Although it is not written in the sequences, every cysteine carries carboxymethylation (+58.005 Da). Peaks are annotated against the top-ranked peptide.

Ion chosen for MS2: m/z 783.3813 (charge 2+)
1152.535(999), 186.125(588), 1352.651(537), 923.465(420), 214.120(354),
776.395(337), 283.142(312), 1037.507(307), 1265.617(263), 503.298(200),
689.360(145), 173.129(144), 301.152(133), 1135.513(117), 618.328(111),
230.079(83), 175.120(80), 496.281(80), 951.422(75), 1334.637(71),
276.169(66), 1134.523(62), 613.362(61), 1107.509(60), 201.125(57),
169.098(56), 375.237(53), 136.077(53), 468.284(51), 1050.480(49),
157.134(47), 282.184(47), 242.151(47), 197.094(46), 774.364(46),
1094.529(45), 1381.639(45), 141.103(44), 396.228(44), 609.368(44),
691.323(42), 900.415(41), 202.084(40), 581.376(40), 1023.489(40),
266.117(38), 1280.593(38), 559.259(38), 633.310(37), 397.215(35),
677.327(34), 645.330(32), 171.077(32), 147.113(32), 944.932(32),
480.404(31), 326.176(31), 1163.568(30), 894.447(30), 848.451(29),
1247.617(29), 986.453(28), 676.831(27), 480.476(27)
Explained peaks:
173.129 → int(SL-CO)
175.120 → y1
186.125 → a2
197.094 → b2-NH3
201.125 → int(SL)
202.084 → int(N(+0.98)N-CO)
214.120 → b2
230.079 → int(N(+0.98)N)
276.169 → y2
283.142 → b3-H2O
301.152 → b3
375.237 → y3
396.228 → b4-H2O
397.215 → b4-NH3
503.298 → y4
618.328 → y5
633.310 → y11++
676.831 → y12++
677.327 → y12++ iso1
689.360 → y6
776.395 → y7
923.465 → y8
1037.507 → y9
1134.523 → y10-H2O
1135.513 → y10-NH3
1152.535 → y10
1247.617 → y11-H2O
1265.617 → y11
1334.637 → y12-H2O
1352.651 → y12
Suggested sequence: NVSLN(+0.98)NFSADQVTR (99%)
Mods: deamidation on N5; Precursor error: -0.1 ppm; Share of listed intensity explained: 80%; Bonds covered: 12 of 13; Measured neutral mass: 1564.748 Da; Stretches of unproven order: N1-V2

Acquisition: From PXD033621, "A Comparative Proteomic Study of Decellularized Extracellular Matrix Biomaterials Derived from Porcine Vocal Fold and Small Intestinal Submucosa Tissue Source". organism=Sus scrofa. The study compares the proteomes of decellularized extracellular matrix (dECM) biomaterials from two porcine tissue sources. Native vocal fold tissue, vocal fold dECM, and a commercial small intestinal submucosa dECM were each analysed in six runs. The sample was digested using trypsin. Acquisition instrument: Orbitrap Fusion.